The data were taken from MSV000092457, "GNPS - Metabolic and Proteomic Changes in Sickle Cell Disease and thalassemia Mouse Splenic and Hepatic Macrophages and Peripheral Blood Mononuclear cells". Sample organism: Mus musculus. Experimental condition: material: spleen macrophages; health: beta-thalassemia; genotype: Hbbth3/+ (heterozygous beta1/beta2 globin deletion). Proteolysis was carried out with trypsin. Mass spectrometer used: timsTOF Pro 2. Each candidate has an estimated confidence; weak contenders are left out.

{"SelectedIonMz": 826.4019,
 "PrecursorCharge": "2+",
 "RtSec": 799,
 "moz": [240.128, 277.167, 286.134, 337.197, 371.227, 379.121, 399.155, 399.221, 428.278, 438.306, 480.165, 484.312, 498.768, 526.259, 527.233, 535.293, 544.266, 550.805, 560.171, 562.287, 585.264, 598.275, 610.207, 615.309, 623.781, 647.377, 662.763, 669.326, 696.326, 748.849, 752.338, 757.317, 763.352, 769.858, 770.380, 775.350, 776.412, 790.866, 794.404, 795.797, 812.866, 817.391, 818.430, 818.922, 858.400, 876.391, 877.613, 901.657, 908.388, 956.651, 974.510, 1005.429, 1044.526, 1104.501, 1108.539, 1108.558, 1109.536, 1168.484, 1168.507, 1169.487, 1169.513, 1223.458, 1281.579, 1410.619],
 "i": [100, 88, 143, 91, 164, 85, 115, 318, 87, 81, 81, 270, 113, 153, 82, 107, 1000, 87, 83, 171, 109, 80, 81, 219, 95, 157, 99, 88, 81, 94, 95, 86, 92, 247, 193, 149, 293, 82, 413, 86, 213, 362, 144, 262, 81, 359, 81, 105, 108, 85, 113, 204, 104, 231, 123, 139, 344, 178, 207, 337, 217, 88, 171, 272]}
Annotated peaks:
371.227	b3
484.312	b4
526.259	y5-H2O
544.266	y5
598.275	y6-NH3
615.309	y6
647.377	b5
696.326	b12++
769.858	y13++
776.412	b6
794.404	precursor-CH4SO++
817.391	precursor-H2O++
876.391	y8
1005.429	y9
1104.501	y10-CH4SO
1108.539	b9
1168.484	y10
1281.579	y11
1410.619	y12
Top candidate: LKEIYENM(ox)APGENK [95%]
Calculated mass: 1650.7923 Da
Mass error: -1.9 ppm
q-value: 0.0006
Source protein: 26S proteasome non-ATPase regulatory subunit 2 (Psmd2, Q8VDM4)
Protein positions: 106-119
Taxon: Mus musculus